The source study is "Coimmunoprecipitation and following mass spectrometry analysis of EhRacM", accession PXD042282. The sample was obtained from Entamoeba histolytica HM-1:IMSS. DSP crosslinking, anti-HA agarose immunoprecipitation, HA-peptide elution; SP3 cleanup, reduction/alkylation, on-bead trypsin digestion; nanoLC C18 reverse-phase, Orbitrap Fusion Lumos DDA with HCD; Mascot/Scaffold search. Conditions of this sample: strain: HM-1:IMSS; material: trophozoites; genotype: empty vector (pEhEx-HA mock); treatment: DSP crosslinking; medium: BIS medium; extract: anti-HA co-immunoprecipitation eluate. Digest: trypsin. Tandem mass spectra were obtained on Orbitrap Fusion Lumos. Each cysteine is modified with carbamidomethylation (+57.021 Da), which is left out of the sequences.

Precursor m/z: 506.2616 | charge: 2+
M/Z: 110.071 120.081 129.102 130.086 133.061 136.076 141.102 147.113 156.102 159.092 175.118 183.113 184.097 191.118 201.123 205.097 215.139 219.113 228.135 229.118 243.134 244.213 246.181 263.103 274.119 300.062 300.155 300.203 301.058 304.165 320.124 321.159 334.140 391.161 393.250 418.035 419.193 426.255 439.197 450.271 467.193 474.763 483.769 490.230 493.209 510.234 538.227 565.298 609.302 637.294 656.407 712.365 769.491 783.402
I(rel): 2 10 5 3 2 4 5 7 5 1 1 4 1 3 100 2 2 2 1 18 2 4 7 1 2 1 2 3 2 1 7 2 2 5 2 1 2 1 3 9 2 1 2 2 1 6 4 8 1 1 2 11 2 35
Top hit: DIAFDGFVK [99%]
Formula: C48H70N10O14; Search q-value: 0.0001; Source protein: Wntless-like transmembrane domain-containing protein (EHI_025100, A0A8U0WPY7); Location: 111-119; Taxon: Entamoeba histolytica; Observed mass: 1010.509 Da
Interpreted peaks:
201.123,a2
783.402,y7
229.118,b2
712.365,y6
120.081,imm(F)
450.271,y4
565.298,y5
246.181,y2
147.113,y1
320.124,int. FDG
129.102,y1-18
391.161,int. AFDG
191.118,int. AF-28
130.086,y1-17
467.193,int. FDGF
219.113,int. AF
300.155,b3
393.250,y3
419.193,int. DGFV
334.140,int. AFD
205.097,int. GF
263.103,int. FD
304.165,int. GFV